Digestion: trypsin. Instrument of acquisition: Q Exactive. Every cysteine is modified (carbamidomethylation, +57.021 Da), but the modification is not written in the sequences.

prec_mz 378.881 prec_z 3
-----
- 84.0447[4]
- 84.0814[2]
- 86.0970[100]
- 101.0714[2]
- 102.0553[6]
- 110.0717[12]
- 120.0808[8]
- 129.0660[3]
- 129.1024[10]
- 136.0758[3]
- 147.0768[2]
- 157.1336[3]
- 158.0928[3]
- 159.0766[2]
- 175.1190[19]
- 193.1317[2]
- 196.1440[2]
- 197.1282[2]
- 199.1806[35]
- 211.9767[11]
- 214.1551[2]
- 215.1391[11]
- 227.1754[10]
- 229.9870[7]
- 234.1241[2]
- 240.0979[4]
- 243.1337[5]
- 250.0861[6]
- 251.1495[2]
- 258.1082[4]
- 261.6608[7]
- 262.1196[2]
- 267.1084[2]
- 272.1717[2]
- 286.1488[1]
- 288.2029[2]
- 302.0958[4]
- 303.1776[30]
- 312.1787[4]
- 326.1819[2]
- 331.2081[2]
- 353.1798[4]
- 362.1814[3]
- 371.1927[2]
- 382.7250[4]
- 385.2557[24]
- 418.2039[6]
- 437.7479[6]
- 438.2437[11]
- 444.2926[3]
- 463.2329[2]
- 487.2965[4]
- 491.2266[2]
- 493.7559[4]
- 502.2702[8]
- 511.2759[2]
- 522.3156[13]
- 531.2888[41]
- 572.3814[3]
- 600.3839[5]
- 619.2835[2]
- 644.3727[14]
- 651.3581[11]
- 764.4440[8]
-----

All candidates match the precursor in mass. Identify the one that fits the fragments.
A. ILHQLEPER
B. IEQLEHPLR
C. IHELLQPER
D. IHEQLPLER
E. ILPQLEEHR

B
Matched b and y fragment ions: 3 for A, 13 for B, 3 for C, 3 for D and 4 for E.

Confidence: 99%
Fragment matches: {"imm L/I": 86.0970, "y_3": 385.2557, "y_1": 175.1190, "y_4": 522.3156, "imm H": 110.0717, "a_2": 215.1391, "y_5": 651.3581, "y_7-17^2+": 438.2437, "y_8-18^2+": 502.2702, "y_6": 764.4440, "y_4^2+": 261.6608, "y_7-18^2+": 437.7479, "imm E": 102.0553, "b_2": 243.1337, "int(EQ)": 258.1082, "int(EQ-18)": 240.0979, "imm E-18": 84.0447, "y_6^2+": 382.7250, "b_3-18": 353.1798, "y_1-17": 158.0928, "imm Q": 101.0714, "y_8^2+": 511.2759, "y_5^2+": 326.1819, "y_2": 288.2029, "int(EH)": 267.1084, "y_3^2+": 193.1317, "b_3": 371.1927}